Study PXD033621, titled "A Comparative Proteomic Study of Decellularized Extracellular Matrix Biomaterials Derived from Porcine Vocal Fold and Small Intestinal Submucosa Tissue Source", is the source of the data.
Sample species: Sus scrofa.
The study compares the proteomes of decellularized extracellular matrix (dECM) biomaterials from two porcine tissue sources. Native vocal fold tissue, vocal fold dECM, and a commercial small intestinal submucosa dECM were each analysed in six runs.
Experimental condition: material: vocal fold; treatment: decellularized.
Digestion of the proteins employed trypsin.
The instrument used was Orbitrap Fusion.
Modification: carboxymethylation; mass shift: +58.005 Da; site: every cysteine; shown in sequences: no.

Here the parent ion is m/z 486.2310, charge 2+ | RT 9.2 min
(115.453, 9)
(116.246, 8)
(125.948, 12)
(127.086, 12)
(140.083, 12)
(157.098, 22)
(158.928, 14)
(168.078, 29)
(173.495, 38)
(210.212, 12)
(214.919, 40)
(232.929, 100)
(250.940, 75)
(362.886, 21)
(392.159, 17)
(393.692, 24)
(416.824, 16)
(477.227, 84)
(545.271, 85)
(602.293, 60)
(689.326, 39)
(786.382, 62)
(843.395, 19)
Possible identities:
1. QGPSGPSGER (99%)
PTMs: none | Chemical formula: C38H62N14O16 | Calculated mass: 970.4468 Da | Error: +0.6 ppm | Share of listed intensity explained: 50% | Backbone bonds with an ion: 5 of 9 | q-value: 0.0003 | Measured neutral mass: 970.447 Da | Order not fixed by the main ion series: P6-R10
Fragment matches:
  545.271 y(5)
  602.293 y(6) +G
  689.326 y(7) +S
  786.382 y(8) +P
  393.692 y(8) 2+
  843.395 y(9) +G
  168.078 b(2)-H2O
  477.227 prec-H2O 2+